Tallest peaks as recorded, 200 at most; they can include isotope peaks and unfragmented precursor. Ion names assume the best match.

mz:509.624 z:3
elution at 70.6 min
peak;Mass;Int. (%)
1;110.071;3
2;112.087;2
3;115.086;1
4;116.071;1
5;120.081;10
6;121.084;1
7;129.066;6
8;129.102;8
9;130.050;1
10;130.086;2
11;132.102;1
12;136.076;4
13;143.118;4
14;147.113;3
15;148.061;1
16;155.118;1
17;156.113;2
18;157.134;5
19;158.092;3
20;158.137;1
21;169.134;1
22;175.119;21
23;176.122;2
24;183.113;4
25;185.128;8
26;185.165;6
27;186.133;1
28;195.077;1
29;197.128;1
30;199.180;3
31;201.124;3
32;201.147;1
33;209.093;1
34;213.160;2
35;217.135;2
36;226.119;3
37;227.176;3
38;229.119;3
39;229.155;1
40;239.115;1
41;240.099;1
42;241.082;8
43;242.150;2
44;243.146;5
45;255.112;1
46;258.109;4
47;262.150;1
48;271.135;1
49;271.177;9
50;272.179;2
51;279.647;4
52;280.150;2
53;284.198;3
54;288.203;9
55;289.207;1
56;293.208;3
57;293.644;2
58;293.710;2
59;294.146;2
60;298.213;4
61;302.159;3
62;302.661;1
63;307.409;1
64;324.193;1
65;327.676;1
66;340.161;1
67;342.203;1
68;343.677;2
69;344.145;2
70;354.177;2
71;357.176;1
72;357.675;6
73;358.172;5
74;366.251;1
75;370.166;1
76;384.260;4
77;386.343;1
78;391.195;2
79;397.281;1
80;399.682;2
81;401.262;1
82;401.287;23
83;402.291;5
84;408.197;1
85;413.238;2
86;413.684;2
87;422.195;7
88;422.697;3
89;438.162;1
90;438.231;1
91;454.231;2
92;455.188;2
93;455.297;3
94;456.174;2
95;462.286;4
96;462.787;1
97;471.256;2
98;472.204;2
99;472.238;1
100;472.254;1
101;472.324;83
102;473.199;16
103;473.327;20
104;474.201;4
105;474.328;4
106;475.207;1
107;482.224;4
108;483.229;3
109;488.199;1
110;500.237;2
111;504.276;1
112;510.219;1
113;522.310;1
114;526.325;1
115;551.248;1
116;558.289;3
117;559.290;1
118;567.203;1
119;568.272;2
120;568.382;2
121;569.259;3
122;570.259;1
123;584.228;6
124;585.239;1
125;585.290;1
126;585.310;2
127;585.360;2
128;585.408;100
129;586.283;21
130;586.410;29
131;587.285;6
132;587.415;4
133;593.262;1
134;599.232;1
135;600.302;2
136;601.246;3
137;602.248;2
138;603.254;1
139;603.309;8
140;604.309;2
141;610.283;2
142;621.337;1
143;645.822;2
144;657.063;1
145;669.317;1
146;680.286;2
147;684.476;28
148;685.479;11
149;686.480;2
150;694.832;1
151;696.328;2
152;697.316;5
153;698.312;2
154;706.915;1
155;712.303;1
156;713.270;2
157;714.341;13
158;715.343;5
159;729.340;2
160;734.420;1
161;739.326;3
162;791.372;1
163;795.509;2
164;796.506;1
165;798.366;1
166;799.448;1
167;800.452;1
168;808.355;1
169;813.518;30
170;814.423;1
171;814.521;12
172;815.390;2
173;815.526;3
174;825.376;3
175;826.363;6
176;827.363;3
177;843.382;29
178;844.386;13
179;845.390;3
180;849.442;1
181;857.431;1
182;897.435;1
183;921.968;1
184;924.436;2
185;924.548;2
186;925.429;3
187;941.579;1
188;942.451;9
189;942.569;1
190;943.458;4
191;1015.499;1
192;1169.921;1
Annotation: 175.119 (y1 +R); 288.203 (y2 +L); 401.287 (y3 +L); 201.147 (y3²⁺); 472.324 (y4 +A); 585.408 (y5 +I); 293.208 (y5²⁺); 684.476 (y6 +V); 813.518 (y7 +E); 941.579 (y8 +Q); 706.915 (y12²⁺); 243.146 (b2 +NK); 358.172 (b3 +D); 473.199 (b4 +D); 586.283 (b5 +L); 293.644 (b5²⁺); 714.341 (b6 +Q); 357.675 (b6²⁺); 843.382 (b7 +E); 422.195 (b7²⁺); 942.451 (b8 +V); 158.092 (y1-NH3); 271.177 (y2-NH3); 384.260 (y3-NH3); 455.297 (y4-NH3); 568.382 (y5-NH3); 795.509 (y7-H2O); 924.548 (y8-NH3); 462.286 (y8-H2O²⁺); 226.119 (b2-NH3); 340.161 (b3-H2O); 455.188 (b4-H2O); 456.174 (b4-NH3); 568.272 (b5-H2O); 569.259 (b5-NH3); 696.328 (b6-H2O); 697.316 (b6-NH3); 825.376 (b7-H2O); 826.363 (b7-NH3); 413.684 (b7-NH3²⁺); 924.436 (b8-H2O); 925.429 (b8-NH3); 558.289 (a5); 815.390 (a7); 157.134 (int. IA-CO); 185.128 (int. IA); 185.165 (int. VI-CO); 199.180 (int. LL-CO); 201.124 (int. DL-CO); 213.160 (int. VI); 227.176 (int. LL); 229.119 (int. DL); 240.099 (int. QE-H2O); 242.150 (int. LQ); 258.109 (int. QE); 284.198 (int. VIA); 298.213 (int. IAL); 324.193 (int. EVI-H2O); 342.203 (int. EVI); 344.145 (int. DDL); 357.176 (int. DLQ); 397.281 (int. VIAL); 413.238 (int. EVIA); 472.204 (int. DDLQ); 472.238 (int. KDDL); 112.087 (imm. R-NH3); 158.137 (int. IA-CO+i); 176.122 (y1+i); 186.133 (int. IA+i); 272.179 (y2-NH3+i); 289.207 (y2+i); 293.710 (y5²⁺+i); 402.291 (y3+i); 422.697 (b7²⁺+i); 462.787 (y8-H2O²⁺+i); 473.327 (y4+i); 474.201 (b4+i); 474.328 (y4+2i); 475.207 (b4+2i); 559.290 (a5+i); 570.259 (b5-NH3+i); 586.410 (y5+i); 587.285 (b5+i); 587.415 (y5+2i); 685.479 (y6+i); 686.480 (y6+2i); 715.343 (b6+i); 796.506 (y7-H2O+i); 814.521 (y7+i); 815.526 (y7+2i); 827.363 (b7-NH3+i); 844.386 (b7+i); 845.390 (b7+2i); 943.458 (b8+i)
Sequence: NKDDLQEVIALLR, firm
Mods: none | Chemical formula: C66H115N19O22 | Calculated monoisotopic mass: 1525.8464 Da | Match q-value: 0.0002 | Measured neutral mass: 1525.850 Da

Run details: Digestion of the proteins employed trypsin. For these measurements the instrument was Orbitrap Exploris 480 and fragmentation was done by HCD.